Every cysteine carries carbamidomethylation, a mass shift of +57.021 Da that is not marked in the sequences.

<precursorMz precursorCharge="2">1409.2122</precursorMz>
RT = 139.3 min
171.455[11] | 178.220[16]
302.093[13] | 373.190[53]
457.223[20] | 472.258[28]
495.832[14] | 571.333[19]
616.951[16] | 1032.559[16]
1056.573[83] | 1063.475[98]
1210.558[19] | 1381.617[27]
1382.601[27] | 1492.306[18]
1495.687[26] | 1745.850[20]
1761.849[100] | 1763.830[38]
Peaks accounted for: b3 at 373.190 | b4 at 472.258 | b9 at 1056.573 | y9 at 1063.475 | y12 at 1381.617 | y16 at 1761.849
Plausible peptides: {"IMQVVDEKLPGLLGNFPGPFEEEMK": "probable, 90%"}
Mods: none
Mass error: -1.1 ppm
Intensity explained: 59%
Cleavages seen: 5 of 24
Protein: Acid ceramidase (ASAH1, Q13510)
Protein's organism: Homo sapiens
Observed mass: 2816.410 Da
Order not fixed by the main ion series: I1-Q3, V5-L9, P10-L13, G14-F16, P17-K25

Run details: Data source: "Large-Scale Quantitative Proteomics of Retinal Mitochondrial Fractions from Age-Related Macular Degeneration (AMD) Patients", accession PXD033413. The sample material stems from Homo sapiens. Sample details: material: retinal pigment epithelium, organelle-enriched fraction; clinical group: no AMD (Minnesota Grading System stage 1). The protease here was trypsin. The mass spectrometer was Orbitrap Fusion Lumos.